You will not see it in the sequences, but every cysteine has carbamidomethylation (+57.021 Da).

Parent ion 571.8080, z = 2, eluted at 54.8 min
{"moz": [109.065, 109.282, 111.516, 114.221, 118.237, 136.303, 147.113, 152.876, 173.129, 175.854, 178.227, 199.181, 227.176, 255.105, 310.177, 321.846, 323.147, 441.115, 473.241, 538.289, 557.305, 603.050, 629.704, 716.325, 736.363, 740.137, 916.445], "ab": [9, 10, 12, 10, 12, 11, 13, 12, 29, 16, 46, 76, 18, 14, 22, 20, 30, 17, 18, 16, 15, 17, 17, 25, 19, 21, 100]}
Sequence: LLSINEYYK
Chance of being right: 0.99
Other contenders: n/a
Molecular formula: C54H83N11O16; Calculated monoisotopic mass: 1141.6019 Da; Matched intensity: 43%; Backbone bonds with an ion: 5 of 8; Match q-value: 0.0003; Protein match: Calponin homology domain-containing protein, putative (PBANKA_1311600, A0A509ANB3); Protein positions: 948-956; Species: Plasmodium berghei; Order taken from the database: S3-I4, N5-E6
Explained peaks:
  147.113 y1
  199.181 a2
  227.176 b2
  310.177 y2
  473.241 y3
  716.325 y5
  916.445 y7

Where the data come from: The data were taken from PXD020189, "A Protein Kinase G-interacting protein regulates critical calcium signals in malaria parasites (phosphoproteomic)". The biological source of the sample is Plasmodium berghei ANKA. The sample: strain: ANKA. Enzyme: trypsin. Recorded on Orbitrap Fusion Lumos.